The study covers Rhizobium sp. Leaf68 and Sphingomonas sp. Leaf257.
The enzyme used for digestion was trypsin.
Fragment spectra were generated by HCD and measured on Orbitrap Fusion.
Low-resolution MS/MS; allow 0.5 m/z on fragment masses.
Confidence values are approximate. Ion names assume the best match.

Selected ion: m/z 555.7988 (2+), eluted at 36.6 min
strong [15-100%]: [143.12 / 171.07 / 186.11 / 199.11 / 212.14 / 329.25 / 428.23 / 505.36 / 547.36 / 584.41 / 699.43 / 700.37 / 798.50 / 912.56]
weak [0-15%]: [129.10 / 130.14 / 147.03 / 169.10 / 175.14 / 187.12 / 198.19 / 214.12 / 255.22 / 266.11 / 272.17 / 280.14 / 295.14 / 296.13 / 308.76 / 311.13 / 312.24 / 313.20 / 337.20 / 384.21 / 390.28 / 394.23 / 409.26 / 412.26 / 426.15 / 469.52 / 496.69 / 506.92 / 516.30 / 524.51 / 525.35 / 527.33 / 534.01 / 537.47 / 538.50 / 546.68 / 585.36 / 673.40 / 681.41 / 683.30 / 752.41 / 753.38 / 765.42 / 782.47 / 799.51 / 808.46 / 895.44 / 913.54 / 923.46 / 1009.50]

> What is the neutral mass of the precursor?
1109.583 Da, calculated as (m/z − 1.00728) × 2.

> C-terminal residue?
It is arginine (R).

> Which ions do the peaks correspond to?
- y1+, 175.14
- y2+, 272.17
- y3+, 329.25
- y4+, 428.23
- y6+, 584.41
- y7+, 699.43
- y8+, 798.50
- y9+, 912.56
- y10+, 1009.50
- y10++, 505.36
- b2+, 199.11
- b3+, 313.20
- b4+, 412.26
- b7+, 683.30
- b8+, 782.47
- y2-NH3+, 255.22
- y7-H2O+, 681.41
- y9-NH3+, 895.44
- b3-H2O+, 295.14
- b4-H2O+, 394.23
- b8-NH3+, 765.42
- a2+, 171.07
- a4+, 384.21
- y5+ or b5+, 527.33
- precursor-H2O++, 546.68
- y6+ iso1, 585.36
- y7+ iso1, 700.37
- y8+ iso1, 799.51
- y9+ iso1, 913.54

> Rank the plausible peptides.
{"TPNVDGVVGPR": "99%"}

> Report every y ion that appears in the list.
y1, y2, y3, y4, y6, y7, y8, y9 and y10.